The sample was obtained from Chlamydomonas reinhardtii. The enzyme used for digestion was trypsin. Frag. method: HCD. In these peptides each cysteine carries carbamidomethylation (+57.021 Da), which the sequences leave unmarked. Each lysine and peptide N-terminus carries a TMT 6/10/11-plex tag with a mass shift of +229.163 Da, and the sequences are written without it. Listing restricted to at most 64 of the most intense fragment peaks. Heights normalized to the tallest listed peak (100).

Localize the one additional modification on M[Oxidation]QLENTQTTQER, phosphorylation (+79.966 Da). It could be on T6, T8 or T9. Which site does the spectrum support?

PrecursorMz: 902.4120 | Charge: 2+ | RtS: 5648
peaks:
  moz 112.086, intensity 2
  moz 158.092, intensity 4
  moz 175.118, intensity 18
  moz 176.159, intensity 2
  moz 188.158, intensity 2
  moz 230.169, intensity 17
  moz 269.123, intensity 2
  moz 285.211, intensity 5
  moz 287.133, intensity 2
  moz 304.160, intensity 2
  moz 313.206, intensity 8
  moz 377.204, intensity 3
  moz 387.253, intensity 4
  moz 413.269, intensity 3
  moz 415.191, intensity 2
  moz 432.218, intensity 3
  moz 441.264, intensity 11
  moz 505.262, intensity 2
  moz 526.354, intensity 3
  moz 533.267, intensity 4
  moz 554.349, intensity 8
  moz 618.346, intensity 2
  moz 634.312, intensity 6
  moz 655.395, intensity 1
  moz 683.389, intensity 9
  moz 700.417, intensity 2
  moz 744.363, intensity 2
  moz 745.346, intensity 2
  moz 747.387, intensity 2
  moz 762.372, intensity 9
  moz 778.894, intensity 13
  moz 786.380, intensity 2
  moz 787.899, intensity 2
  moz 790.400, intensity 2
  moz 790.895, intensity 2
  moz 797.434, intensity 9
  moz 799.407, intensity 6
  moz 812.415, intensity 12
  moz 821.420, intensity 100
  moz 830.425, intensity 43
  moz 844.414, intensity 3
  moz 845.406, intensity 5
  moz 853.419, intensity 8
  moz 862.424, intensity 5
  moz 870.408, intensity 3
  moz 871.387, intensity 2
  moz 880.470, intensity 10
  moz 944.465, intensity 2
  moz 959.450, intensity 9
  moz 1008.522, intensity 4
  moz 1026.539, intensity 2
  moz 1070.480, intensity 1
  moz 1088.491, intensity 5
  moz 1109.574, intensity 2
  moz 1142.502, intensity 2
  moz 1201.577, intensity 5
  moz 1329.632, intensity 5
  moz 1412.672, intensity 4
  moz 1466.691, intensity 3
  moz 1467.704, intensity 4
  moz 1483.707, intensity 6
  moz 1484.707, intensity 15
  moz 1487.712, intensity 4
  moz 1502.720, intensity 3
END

T6 bears the modification, and the peptide is M[Oxidation]QLENT[Phospho]QTTQER. The ions y5 at 634.312 and y6 at 762.372 fit T6 and not T8. Compatible with y4 at 533.267, y5 at 634.312 and y6 at 762.372: T6. Not compatible: T9.

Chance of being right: 0.99
Assignments: 175.118: y1 | 230.169: cleaved tag | 441.264: b2-CH4SO | 762.372: y6 | 683.389: b4-CH4SO | 797.434: b5-CH4SO | 959.450: y8-H3PO4 | 853.419: parent-H3PO4++ | 554.349: b3-CH4SO | 634.312: y5 | 1329.632: y11-H3PO4 | 845.406: y7-H3PO4 | 1088.491: y9-H3PO4 | 1201.577: y10-H3PO4 | 533.267: y4 | 158.092: y1-NH3 | 432.218: y3 | 377.204: b1 | 870.408: parent-CH4SO++ | 112.086: imm. R-NH3 | 747.387: b4 | 415.191: y3-NH3 | 944.465: b6-H3PO4 | 618.346: b3 | 744.363: y6-H2O | 505.262: b2 | 304.160: y2 | 287.133: y2-NH3 | 745.346: y6-NH3